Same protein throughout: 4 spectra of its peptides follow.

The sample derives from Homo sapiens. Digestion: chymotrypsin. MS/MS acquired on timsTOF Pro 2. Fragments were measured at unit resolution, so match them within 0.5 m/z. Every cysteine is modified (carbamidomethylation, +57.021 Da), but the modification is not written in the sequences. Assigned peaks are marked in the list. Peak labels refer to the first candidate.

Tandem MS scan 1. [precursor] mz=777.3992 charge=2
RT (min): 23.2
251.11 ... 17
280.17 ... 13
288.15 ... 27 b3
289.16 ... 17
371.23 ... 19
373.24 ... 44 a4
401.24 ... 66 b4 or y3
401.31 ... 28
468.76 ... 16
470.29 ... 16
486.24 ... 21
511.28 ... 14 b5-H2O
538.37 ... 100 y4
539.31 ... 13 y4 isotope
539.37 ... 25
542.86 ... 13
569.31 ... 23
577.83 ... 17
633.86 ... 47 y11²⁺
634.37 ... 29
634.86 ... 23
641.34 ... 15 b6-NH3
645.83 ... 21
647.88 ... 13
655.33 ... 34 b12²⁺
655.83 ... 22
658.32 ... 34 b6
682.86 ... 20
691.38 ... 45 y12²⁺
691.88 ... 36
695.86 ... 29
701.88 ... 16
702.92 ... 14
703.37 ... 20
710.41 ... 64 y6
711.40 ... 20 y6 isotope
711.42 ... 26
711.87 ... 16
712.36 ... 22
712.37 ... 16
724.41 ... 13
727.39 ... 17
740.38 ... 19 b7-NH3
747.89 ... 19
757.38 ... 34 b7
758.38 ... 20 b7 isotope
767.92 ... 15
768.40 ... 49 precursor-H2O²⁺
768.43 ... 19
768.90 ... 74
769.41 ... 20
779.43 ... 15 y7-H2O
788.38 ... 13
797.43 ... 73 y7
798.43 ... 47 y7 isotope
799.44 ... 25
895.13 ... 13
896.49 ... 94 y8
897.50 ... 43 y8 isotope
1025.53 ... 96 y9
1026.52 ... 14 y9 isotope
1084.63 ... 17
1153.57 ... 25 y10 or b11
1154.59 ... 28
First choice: TADLQEVSGDHRLL
ID confidence: 99%
Close rivals: -

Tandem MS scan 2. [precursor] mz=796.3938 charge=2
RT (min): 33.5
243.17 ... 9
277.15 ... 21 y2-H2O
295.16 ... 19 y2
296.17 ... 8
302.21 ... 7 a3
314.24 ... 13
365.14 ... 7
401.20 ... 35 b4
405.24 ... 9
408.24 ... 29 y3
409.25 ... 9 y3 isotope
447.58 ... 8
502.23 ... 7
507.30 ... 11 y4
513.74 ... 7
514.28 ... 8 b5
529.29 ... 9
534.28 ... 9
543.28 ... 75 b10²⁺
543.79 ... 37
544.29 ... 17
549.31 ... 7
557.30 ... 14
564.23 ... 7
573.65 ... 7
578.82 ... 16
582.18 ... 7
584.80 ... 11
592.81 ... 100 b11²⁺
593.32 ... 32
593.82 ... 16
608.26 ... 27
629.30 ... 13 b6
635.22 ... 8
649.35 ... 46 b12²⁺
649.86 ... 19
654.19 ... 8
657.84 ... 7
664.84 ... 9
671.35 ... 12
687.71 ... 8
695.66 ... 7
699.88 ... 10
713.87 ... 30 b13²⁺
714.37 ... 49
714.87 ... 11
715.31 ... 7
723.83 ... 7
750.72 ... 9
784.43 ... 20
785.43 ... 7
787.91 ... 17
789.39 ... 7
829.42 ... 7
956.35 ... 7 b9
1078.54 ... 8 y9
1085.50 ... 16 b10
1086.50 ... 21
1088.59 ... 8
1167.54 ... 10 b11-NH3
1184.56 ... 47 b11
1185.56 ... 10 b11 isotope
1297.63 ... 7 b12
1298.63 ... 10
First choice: AEEALDKAQEVLEF
ID confidence: 99%
Close rivals: -

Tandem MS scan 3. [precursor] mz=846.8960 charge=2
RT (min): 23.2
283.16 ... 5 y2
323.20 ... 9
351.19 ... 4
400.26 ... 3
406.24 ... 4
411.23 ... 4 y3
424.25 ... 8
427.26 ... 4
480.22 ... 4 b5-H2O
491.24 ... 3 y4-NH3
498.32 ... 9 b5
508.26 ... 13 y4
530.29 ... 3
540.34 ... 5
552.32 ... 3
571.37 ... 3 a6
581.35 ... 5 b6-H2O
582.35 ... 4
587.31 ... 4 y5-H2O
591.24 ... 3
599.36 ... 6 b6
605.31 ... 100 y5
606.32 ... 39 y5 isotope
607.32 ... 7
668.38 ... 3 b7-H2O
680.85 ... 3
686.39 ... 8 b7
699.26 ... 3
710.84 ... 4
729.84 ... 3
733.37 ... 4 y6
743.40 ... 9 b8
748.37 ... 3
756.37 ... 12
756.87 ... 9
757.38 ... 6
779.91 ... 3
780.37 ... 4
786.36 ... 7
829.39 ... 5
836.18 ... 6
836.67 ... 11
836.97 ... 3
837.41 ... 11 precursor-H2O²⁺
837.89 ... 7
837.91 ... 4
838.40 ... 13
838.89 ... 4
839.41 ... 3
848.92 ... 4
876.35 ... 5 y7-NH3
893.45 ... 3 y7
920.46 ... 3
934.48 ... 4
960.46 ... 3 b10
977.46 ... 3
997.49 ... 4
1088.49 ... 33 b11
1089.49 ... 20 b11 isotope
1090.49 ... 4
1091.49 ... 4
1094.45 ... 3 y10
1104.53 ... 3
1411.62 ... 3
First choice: VIGEVTSGGCQPPQTY
ID confidence: 99%
Close rivals: -

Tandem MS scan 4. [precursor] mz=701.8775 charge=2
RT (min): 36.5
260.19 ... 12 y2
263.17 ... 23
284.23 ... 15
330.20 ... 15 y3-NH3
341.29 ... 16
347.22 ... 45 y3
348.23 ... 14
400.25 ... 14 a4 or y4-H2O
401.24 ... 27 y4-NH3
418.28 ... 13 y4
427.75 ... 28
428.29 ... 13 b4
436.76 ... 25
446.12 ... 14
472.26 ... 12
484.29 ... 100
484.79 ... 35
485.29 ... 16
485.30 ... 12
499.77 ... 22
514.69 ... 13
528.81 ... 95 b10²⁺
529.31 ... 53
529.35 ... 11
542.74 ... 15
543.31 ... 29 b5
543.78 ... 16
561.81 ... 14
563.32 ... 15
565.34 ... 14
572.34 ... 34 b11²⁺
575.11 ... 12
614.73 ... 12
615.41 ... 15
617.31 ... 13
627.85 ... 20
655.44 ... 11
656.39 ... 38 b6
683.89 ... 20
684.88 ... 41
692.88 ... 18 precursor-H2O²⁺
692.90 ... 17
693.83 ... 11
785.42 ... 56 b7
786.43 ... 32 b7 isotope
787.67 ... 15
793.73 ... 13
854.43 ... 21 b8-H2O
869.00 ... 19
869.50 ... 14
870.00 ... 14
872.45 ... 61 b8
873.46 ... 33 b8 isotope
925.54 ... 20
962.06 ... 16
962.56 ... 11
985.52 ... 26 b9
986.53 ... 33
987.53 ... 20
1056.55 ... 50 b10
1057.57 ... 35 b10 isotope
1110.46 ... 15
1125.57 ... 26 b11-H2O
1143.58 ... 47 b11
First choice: RTAVDLESLASQL
ID confidence: 99%
Close rivals: -

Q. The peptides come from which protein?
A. Retinol-binding protein 3 (RBP3, P10745).

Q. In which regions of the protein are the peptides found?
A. AEEALDKAQEVLEF (619-632), RTAVDLESLASQL (674-686), TADLQEVSGDHRLL (687-700), VIGEVTSGGCQPPQTY (1166-1181).

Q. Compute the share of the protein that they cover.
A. 57 of the 1247 residues, or 5%.